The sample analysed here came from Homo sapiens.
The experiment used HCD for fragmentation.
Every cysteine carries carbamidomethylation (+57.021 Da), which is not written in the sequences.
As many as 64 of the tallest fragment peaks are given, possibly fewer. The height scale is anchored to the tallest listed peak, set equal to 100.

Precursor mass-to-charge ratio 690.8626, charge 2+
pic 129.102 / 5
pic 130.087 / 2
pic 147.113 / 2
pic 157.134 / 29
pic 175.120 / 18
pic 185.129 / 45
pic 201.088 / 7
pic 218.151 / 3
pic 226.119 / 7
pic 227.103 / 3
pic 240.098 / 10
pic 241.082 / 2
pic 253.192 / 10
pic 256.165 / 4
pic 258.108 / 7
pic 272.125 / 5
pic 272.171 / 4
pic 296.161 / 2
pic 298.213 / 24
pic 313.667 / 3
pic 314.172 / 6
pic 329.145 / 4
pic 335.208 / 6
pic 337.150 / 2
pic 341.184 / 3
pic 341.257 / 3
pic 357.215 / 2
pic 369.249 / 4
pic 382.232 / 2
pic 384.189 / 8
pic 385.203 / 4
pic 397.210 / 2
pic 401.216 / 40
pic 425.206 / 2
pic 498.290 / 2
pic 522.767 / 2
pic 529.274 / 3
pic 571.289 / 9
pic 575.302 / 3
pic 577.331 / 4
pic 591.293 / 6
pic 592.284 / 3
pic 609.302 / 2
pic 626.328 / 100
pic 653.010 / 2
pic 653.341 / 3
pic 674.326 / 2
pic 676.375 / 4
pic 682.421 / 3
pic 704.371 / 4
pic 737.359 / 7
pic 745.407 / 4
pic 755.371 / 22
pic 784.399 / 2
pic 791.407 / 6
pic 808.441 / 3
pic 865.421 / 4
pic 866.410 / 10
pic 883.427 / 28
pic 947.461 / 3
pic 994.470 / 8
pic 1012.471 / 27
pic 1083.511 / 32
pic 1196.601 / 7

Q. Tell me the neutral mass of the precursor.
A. Take the m/z, subtract 1.00728, multiply what remains by 2, and you get 1379.711 Da.

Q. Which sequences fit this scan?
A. ALLAEQEPQPER (0.99)

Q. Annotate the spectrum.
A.
157.134,a2
175.120,y1
185.129,b2
201.088,int AE
226.119,int PQ
227.103,int EP
240.098,int EQ-H2O
258.108,int EQ
296.161,int LAE-H2O
298.213,b3
314.172,int LAE
329.145,int AEQ
341.257,a4
369.249,b4
384.189,y3-NH3
401.216,y3
498.290,b5
529.274,y4
609.302,y5-NH3
626.328,y5
737.359,y6-H2O
755.371,y6
865.421,y7-H2O
866.410,y7-NH3
883.427,y7
994.470,y8-H2O
1012.471,y8
1083.511,y9
1196.601,y10

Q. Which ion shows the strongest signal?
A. m/z 626.328 = y5; the last 5 residues (PQPER), charge 1+.

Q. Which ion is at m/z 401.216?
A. m/z 401.216: y3, the last 3 residues (PER), charge 1+.

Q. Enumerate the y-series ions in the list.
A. y1, y3, y4, y5, y6, y7, y8, y9 and y10.

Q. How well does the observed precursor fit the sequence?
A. Computed m/z 690.8595, giving +4.5 ppm error.